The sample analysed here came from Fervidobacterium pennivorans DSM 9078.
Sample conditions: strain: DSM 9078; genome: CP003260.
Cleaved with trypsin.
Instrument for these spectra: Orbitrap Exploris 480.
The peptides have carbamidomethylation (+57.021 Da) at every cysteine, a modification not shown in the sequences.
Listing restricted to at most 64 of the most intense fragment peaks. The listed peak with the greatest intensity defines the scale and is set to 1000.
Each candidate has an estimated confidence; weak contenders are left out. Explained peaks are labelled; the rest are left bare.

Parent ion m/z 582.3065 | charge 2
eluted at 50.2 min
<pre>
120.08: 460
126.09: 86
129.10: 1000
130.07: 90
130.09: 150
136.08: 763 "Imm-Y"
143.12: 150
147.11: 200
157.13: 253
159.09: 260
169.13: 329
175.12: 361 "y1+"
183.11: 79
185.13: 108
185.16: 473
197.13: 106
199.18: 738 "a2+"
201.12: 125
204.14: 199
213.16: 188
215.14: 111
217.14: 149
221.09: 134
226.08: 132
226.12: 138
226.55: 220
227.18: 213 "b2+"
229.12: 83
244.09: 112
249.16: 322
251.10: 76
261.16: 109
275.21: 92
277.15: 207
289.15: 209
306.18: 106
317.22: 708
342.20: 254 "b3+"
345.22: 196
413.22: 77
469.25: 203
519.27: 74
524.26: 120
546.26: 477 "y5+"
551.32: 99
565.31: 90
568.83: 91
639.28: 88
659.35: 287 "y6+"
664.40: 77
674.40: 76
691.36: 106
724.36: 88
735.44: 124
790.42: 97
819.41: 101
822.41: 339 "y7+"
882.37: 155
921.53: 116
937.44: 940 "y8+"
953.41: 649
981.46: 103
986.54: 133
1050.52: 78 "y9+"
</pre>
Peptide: LIDYIGENAR - 99%
Error: +0.2 ppm | Cleavages seen: 6 of 9 | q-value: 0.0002 | Protein: Histidine--tRNA ligase (hisS, H9UEH2) | Location: 220-229 | Protein's organism: Fervidobacterium pennivorans | Observed mass: 1162.598 Da